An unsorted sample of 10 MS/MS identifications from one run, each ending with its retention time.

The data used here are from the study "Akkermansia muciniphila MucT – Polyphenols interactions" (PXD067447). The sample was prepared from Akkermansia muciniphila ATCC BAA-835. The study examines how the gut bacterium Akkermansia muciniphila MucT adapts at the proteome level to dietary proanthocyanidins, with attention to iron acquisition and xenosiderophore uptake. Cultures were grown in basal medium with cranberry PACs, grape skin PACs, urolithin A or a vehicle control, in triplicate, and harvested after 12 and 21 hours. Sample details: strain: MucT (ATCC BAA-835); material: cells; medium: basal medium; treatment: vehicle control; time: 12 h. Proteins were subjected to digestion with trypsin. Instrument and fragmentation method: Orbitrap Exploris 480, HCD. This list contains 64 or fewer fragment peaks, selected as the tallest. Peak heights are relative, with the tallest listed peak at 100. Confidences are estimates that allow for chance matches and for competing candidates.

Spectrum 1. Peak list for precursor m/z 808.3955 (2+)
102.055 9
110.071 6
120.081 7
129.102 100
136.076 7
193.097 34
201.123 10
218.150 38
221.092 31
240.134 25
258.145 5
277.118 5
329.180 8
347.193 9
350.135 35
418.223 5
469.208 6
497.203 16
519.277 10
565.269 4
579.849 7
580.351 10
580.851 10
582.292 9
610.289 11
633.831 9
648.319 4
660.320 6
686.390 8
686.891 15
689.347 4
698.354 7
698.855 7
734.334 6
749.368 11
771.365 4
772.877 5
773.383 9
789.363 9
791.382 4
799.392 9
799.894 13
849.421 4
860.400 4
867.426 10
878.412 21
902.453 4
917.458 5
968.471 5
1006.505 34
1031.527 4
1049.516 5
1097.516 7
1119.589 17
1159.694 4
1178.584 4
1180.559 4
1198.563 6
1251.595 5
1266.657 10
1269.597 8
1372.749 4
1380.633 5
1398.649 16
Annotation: y2 +KA = 218.150; y3 +E = 347.193; y5 +TA = 519.277; y6 +E = 648.319; y7 +T = 749.368; y8 +E = 878.412; y9 +K = 1006.505; y10 +L = 1119.589; y11 +F = 1266.657; y11^2 = 633.831; y12^2 +E = 698.354; b2 +GY = 221.092; b3 +E = 350.135; b4 +F = 497.203; b5 +L = 610.289; b7 +KE = 867.426; b8 +T = 968.471; b9 +E = 1097.516; b10 +T = 1198.563; b11 +A = 1269.597; b12 +E = 1398.649; y2-NH3 = 201.123; y3-H2O = 329.180; y8-H2O = 860.400; y12-H2O^2 = 689.347; y13-NH3^2 = 771.365; b7-H2O = 849.421; b10-H2O = 1180.559; b11-H2O = 1251.595; b12-H2O = 1380.633; a2 = 193.097; a4 = 469.208; a5 = 582.292; parent-H2O^2 = 799.392; internal KE-H2O = 240.134; internal KE = 258.145; internal EF = 277.118; imm(E) = 102.055; imm(F) = 120.081; imm(Y) = 136.076; y12^2 13C = 698.855; parent-H2O^2 13C = 799.894
Top hit: GYEFLKETETAEKA
Certainty: near certain, 99%
RT (min): 25.0

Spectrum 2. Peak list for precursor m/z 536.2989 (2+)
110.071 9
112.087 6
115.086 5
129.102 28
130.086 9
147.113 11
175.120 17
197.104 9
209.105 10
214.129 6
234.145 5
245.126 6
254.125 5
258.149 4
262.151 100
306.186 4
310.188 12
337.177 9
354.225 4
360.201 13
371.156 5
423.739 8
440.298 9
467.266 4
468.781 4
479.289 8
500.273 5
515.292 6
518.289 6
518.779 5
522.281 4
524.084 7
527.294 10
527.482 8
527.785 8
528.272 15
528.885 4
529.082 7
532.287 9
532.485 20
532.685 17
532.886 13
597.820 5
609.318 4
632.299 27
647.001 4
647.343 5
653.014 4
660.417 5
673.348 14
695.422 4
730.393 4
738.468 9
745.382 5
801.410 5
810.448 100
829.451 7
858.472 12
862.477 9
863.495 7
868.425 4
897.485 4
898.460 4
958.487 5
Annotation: y1 +R = 175.120; y2 +S = 262.151; y6 = 632.299; y7 +I = 745.382; y8 +I = 858.472; b2 +GR = 214.129; b4 +II = 440.298; b7 +PSA = 695.422; b8 +D = 810.448; b9 +S = 897.485; y2-NH3 = 245.126; b2-NH3 = 197.104; b3-NH3 = 310.188; parent-H2O^2 = 527.294; parent-NH3^2 = 527.785; internal PSAD = 371.156; imm(R-NH3) = 112.087
Top hit: GRIIPSADSR
Certainty: near certain, 99%
RT (min): 11.2

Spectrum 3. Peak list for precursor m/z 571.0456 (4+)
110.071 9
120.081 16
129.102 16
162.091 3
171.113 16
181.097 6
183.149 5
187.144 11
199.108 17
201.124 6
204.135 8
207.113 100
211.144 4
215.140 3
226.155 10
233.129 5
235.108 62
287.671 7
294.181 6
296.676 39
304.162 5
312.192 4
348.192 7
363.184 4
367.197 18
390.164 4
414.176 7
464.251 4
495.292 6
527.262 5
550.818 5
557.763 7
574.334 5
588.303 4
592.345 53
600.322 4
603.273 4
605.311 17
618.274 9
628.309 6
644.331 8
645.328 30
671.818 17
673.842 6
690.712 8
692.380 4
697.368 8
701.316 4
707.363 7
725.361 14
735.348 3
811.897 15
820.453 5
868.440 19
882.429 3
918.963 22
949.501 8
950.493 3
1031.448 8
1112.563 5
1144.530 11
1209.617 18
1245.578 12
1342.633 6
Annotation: y2 +GK = 204.135; y3 +Y = 367.197; y4 +K = 495.292; y5 +P = 592.345; y5^2 = 296.676; y7 +ID = 820.453; y8 +E = 949.501; y9 +Y = 1112.563; y10 +P = 1209.617; y10^2 = 605.311; y11^2 +H = 673.842; y13^2 +FE = 811.897; y14^2 +I = 868.440; y15^2 +T = 918.963; y16^3 +P = 645.328; b2 +SF = 235.108; b3 +L = 348.192; y1-H2O = 129.102; a2 = 207.113; internal PT-CO = 171.113; internal PT-H2O = 181.097; internal LP-CO = 183.149; internal TI-CO = 187.144; internal PT = 199.108; internal LP = 211.144; internal TI = 215.140; internal PK = 226.155; internal LPT-H2O = 294.181; internal LPT = 312.192; internal PYE = 390.164; internal FEH = 414.176; internal IFEH = 527.262; internal PTIFE = 588.303; internal PYEID = 618.274; internal PTIFEH = 725.361; imm(H) = 110.071; imm(F) = 120.081
Top hit: SFLPTIFEHPYEIDPKYGK
Certainty: near certain, 99%
RT (min): 37.3

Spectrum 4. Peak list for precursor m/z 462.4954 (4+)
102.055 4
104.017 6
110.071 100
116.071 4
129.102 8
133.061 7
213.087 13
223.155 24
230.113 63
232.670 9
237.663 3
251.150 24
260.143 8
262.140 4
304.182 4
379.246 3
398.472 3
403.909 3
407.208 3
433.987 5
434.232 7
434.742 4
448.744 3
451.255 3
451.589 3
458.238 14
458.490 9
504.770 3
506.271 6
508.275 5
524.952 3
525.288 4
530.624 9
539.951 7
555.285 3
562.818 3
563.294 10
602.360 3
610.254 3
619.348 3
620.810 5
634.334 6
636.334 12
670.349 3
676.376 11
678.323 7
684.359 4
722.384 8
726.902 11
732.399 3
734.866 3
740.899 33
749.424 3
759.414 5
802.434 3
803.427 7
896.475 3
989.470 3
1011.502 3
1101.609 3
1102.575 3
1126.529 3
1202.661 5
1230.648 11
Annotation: y1 +N = 133.061; y2 +P = 230.113; y5 +NEH = 610.254; y9^2 = 563.294; y10^2 +D = 620.810; y11^2 +D = 678.323; y12^2 +L = 734.866; b2 +HI = 251.150; b3 +K = 379.246; b5^2 +LD = 304.182; b6 +D = 722.384; b9^2 +FRV = 562.818; b10^2 +I = 619.348; b11^2 +N = 676.376; b11^3 = 451.255; b12^2 +E = 740.899; b13^3 +H = 539.951; y2-NH3 = 213.087; b4-H2O^2 = 237.663; b8-NH3^2 = 504.770; a2 = 223.155; parent-NH3^4 = 458.238; imm(E) = 102.055; imm(H) = 110.071; b11^3 13C = 451.589; parent-NH3^4 13C = 458.490
Top hit: HIKLDDFRVINEHPN
Certainty: near certain, 99%
RT (min): 24.2

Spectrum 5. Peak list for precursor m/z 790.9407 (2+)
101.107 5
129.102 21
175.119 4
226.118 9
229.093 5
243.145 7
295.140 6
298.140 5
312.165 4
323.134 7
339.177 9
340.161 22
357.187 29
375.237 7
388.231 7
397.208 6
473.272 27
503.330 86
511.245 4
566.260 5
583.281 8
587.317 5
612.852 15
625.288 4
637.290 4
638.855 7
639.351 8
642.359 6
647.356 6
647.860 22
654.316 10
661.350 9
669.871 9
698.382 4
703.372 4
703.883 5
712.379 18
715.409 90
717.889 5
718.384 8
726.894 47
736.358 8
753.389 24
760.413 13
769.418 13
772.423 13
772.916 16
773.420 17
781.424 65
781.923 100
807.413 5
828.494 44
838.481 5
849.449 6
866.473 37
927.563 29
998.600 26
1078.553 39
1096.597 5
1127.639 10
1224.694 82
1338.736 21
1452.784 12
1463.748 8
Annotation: y4 = 503.330; y6 +PD = 715.409; y7 +I = 828.494; y8 +V = 927.563; y9 +A = 998.600; y10 +E = 1127.639; y11 +P = 1224.694; y11^2 = 612.852; y12 +N = 1338.736; y12^2 = 669.871; y13 +N = 1452.784; y13^2 = 726.894; b2 +KN = 243.145; b3 +N = 357.187; b5 +PE = 583.281; b6 +A = 654.316; b7 +V = 753.389; b8 +I = 866.473; b10 +PD = 1078.553; b12^2 +SR = 661.350; b13^2 +L = 717.889; y1-H2O = 129.102; y6-NH3 = 698.382; y13-NH3^2 = 718.384; b2-NH3 = 226.118; b3-H2O = 339.177; b3-NH3 = 340.161; b5-NH3 = 566.260; b6-NH3 = 637.290; b7-NH3 = 736.358; b8-NH3 = 849.449; a1 = 101.107; a8 = 838.481; internal NN = 229.093; internal PEA = 298.140; internal PEAV = 397.208
Top hit: KNNPEAVIPDSRLK
Certainty: near certain, 99%
RT (min): 15.7

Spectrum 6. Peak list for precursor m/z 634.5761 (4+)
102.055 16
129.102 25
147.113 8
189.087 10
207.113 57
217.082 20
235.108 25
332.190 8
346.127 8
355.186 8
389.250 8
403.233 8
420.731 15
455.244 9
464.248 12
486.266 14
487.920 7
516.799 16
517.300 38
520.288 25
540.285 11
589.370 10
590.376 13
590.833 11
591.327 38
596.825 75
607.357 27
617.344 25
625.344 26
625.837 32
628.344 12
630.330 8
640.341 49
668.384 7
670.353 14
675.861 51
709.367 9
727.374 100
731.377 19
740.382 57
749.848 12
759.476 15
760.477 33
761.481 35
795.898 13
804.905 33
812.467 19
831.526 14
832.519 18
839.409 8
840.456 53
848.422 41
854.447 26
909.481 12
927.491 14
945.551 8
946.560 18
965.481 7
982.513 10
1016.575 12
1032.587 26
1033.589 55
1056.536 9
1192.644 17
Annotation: y1 +K = 147.113; y4 +GAG = 332.190; y5 +A = 403.233; y6 +H = 540.285; y7 +K = 668.384; y9 +GE = 854.447; y10 +Q = 982.513; y12 +PL = 1192.644; y12^2 = 596.825; y13^2 +S = 640.341; y14^2 +A = 675.861; y15^2 +E = 740.382; y16^2 +E = 804.905; y17^2 +S = 848.422; b4 = 486.266; b6 +PS = 670.353; b7 +G = 727.374; b8 +L = 840.456; b8^2 = 420.731; b9 +S = 927.491; b9^2 = 464.248; b10 +E = 1056.536; y1-H2O = 129.102; y10-NH3 = 965.481; y15-H2O^2 = 731.377; y16-H2O^2 = 795.898; y17-H2O^2 = 839.409; b7-H2O = 709.367; b7-H2O^2 = 355.186; b9-H2O = 909.481; b9-H2O^2 = 455.244; a1 = 102.055; a8 = 812.467; internal SE-CO = 189.087; internal SE = 217.082; internal SEE = 346.127
Top hit: ERISPSGLSEEASPLQGEKHAGAGK
Certainty: near certain, 99%
RT (min): 18.4

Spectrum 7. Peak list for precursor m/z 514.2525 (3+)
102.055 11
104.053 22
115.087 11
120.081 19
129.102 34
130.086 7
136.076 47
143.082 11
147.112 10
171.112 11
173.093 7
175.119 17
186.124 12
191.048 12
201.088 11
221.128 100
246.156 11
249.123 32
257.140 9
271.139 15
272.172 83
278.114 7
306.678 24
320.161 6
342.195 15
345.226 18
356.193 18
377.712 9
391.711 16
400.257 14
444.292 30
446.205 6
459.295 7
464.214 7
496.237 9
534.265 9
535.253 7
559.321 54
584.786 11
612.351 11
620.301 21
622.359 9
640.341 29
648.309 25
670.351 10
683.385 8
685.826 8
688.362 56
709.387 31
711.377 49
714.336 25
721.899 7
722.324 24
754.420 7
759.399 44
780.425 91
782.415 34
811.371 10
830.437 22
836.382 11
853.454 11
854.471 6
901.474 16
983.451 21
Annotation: y1 +K = 147.112; y4 +GYE = 496.237; y6 +PE = 722.324; y7 +N = 836.382; y8 +F = 983.451; y10^2 +GK = 584.786; y11^2 +A = 620.301; y12^2 +M = 685.826; y13^2 +G = 714.336; b2 +LG = 171.112; y1-H2O = 129.102; y1-NH3 = 130.086; b6-NH3^2 = 271.139; b7-NH3 = 688.362; imm(E) = 102.055; imm(M) = 104.053; imm(F) = 120.081; imm(Y) = 136.076
Top hit: LGMAGKFNPEGYEK
Certainty: near certain, 99%
Likely interfering peptide: TFASYAAAVK/2 at m/z 514.78, with b2 = 249.123; b3 = 320.161; y5 = 459.295; y6 = 622.359; y7 = 709.387; y8 = 780.425
RT (min): 23.6

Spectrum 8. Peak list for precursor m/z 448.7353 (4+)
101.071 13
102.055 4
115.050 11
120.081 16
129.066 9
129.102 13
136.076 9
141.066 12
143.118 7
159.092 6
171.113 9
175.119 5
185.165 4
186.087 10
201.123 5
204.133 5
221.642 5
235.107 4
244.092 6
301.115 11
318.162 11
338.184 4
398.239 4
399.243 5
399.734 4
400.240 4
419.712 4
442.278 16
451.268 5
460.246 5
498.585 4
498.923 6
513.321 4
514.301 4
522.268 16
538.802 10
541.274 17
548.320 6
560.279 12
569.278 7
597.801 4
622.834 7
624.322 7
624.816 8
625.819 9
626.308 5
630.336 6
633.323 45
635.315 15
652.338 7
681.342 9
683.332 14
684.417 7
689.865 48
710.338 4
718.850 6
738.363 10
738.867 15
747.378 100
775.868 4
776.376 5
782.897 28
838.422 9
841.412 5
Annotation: y2 +GK = 204.133; y5 +YRE = 652.338; y6 +W = 838.422; y6^2 = 419.712; y9^2 +RAE = 597.801; y10^2 +A = 633.323; y11^2 +I = 689.865; y11^3 = 460.246; y12^2 +D = 747.378; y12^3 = 498.585; y13^2 +A = 782.897; y13^3 = 522.268; y14^3 +G = 541.274; y15^3 +G = 560.279; b2 +LG = 171.113; y1-H2O = 129.102; y5-NH3 = 635.315; y5-NH3^2 = 318.162; y10-H2O^2 = 624.322; y10-NH3^2 = 624.816; y12-NH3^2 = 738.867; a2 = 143.118; internal GA-CO = 101.071; internal GG = 115.050; internal GA = 129.066; internal GGA = 186.087; internal GAD = 244.092; internal GGAD = 301.115; imm(E) = 102.055; imm(Y) = 136.076; imm(W) = 159.092; y12^3 13C = 498.923
Top hit: LGGADIARAEWYREGK
Certainty: near certain, 99%
RT (min): 24.8

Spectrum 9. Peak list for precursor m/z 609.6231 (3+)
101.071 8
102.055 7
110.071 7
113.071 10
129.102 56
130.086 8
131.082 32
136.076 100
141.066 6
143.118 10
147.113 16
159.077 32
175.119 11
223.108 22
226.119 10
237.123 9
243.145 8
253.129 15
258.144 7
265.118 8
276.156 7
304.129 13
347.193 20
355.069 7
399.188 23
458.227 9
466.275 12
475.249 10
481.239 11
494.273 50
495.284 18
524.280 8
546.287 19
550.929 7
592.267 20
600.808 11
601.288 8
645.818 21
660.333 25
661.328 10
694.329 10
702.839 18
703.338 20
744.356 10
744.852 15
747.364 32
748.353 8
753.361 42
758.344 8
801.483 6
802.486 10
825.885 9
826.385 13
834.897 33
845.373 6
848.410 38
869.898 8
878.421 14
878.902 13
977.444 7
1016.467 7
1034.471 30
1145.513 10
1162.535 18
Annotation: y1 +K = 147.113; y2 +E = 276.156; y3 +A = 347.193; y4 +Q = 475.249; y5 +A = 546.287; y6 +N = 660.333; y7 +S = 747.364; y8 +T = 848.410; y9 +E = 977.444; y10 +G = 1034.471; y11 +Q = 1162.535; y12^2 +K = 645.818; y13^2 +N = 702.839; y14^2 +T = 753.361; y15^2 +Y = 834.897; y16^2 +S = 878.421; b2 +AS = 159.077; y1-H2O = 129.102; y1-NH3 = 130.086; y2-H2O = 258.144; y4-NH3 = 458.227; y10-H2O = 1016.467; y11-NH3 = 1145.513; y13-NH3^2 = 694.329; y14-H2O^2 = 744.356; y14-NH3^2 = 744.852; y15-H2O^2 = 825.885; y15-NH3^2 = 826.385; y16-NH3^2 = 869.898; b2-H2O = 141.066; b3-H2O = 304.129; a2 = 131.082; internal YT-CO = 237.123; internal NK = 243.145; internal YT = 265.118; imm(Q) = 101.071; imm(E) = 102.055; imm(Y) = 136.076; y13^2 13C = 703.338
Top hit: ASYTNKQGETSNAQAEK
Certainty: near certain, 99%
RT (min): 7.4

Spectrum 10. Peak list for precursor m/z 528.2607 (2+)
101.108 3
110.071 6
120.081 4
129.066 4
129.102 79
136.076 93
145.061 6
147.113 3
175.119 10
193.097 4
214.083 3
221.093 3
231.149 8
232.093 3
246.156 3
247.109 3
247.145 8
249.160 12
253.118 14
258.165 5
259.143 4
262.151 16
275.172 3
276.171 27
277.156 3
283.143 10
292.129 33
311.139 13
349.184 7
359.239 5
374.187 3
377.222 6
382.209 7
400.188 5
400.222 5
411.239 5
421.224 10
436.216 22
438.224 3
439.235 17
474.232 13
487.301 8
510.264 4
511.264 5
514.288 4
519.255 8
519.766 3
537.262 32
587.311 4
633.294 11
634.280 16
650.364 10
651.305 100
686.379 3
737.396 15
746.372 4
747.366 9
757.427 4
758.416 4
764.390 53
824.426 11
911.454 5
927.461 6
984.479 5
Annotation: y1 +R = 175.119; y2 +S = 262.151; y3 +S = 349.184; y4 +S = 436.216; y5 +T = 537.262; y6 +N = 651.305; y7 +L = 764.390; y8 +Y = 927.461; y9 +G = 984.479; b2 +AG = 129.066; b3 +Y = 292.129; b5 +LN = 519.255; y6-H2O = 633.294; y6-NH3 = 634.280; y7-H2O = 746.372; y7-NH3 = 747.366; y7-NH3^2 = 374.187; internal GY-CO = 193.097; internal GY = 221.093; internal YL-CO = 249.160; internal YL = 277.156; imm(Y) = 136.076
Top hit: AGYLNTSSSR
Certainty: near certain, 99%
RT (min): 12.3